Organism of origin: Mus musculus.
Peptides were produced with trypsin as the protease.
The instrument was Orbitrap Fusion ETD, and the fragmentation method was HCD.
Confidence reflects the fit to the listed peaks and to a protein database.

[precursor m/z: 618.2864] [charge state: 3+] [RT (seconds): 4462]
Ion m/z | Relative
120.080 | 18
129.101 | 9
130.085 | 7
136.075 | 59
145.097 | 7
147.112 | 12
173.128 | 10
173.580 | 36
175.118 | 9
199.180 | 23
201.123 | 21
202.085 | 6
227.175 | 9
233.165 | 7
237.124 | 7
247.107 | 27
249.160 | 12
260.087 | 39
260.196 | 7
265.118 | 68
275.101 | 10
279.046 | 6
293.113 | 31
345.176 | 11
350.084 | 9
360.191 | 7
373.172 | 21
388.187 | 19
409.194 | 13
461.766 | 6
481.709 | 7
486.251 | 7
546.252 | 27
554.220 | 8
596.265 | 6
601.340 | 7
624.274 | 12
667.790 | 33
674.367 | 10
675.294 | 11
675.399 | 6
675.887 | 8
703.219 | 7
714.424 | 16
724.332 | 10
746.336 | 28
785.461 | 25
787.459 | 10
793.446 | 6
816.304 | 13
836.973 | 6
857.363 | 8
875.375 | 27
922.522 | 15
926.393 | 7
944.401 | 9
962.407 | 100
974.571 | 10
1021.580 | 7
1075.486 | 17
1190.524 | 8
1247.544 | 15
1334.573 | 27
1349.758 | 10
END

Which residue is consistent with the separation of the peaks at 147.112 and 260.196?
That is a gap of 113.084, so it matches leucine or isoleucine (L/I) (residue mass 113.084).

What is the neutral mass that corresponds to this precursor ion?
By the relation M = (m/z − 1.00728) × 3, M is 1851.837 Da.

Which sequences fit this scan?
EYLLSGDISEAEHC[Methylthio]LK
Confidence in the match: 0.99

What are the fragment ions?
147.112 y1, 260.196 y2, 409.194 y3, 546.252 y4, 675.294 y5, 746.336 y6, 875.375 y7, 962.407 y8, 481.709 y8(2+), 1075.486 y9, 1190.524 y10, 1247.544 y11, 624.274 y11(2+), 1334.573 y12, 667.790 y12(2+), 724.332 y13(2+), 293.113 b2, 129.101 y1-18, 130.085 y1-17, 857.363 y7-18, 944.401 y8-18, 275.101 b2-18, 388.187 b3-18, 265.118 a2, 173.128 internal-LS-28, 199.180 internal-LL-28, 201.123 internal-LS, 227.175 internal-LL, 260.087 internal-SGD, 373.172 internal-LSGD, 136.075 imm Y

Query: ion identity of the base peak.
m/z 962.407 is labelled y8, which refers to the last 8 residues (SEAEHCLK), charge 1+.

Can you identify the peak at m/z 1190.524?
The peak at m/z 1190.524 is the ion y10, which here means the last 10 residues (DISEAEHCLK), charge 1+.

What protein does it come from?
Programmed cell death protein 4 (Pdcd4, Q61823), residues 337 to 352.

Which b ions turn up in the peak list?
b2.